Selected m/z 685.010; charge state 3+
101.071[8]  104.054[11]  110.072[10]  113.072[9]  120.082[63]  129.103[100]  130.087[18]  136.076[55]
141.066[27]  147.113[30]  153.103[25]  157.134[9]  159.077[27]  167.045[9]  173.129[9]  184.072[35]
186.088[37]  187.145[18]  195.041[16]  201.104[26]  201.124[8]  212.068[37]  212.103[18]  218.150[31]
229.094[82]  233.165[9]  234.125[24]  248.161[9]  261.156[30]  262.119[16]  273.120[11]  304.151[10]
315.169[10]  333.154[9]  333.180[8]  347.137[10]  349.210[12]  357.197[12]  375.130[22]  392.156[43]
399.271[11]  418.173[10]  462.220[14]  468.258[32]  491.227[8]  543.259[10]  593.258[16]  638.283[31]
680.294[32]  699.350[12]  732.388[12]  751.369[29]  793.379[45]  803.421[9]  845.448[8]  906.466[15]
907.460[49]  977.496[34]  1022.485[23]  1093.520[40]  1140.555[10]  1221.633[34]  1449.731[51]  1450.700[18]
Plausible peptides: {"ASANFIPMKADGVIC(cam)ETTK": "99%"}
Calculated monoisotopic mass: 2052.0020 Da; Cleavages seen: 12 of 18; Residues whose order the peaks leave open: A1-S2, A3-F5, P7-M8, G12-V13, C15-E16
Labelled peaks: 129.10 is y1-H2O | 120.08 is immonium F | 1449.73 is y13 | 907.46 is y8 | 1093.52 is y10 | 1221.63 is y11 | 638.28 is y5 | 147.11 is y1 | 751.37 is y6 | 141.07 is b2-H2O | 159.08 is b2 | 1022.49 is y9 | 130.09 is y1-NH3 | 212.10 is b3-H2O | 357.20 is internal PMK | 349.21 is y3 | 273.12 is internal SAN | 104.05 is immonium M | 315.17 is internal KAD | 543.26 is internal PMKAD | 248.16 is y2 | 491.23 is b5

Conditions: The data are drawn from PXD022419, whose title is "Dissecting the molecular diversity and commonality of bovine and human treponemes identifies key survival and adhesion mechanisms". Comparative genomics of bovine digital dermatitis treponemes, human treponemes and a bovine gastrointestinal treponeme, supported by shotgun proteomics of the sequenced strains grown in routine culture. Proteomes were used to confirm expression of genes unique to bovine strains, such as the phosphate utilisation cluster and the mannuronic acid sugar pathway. The sample: material: cell pellet. The digestion used trypsin. Instrument: Q Exactive.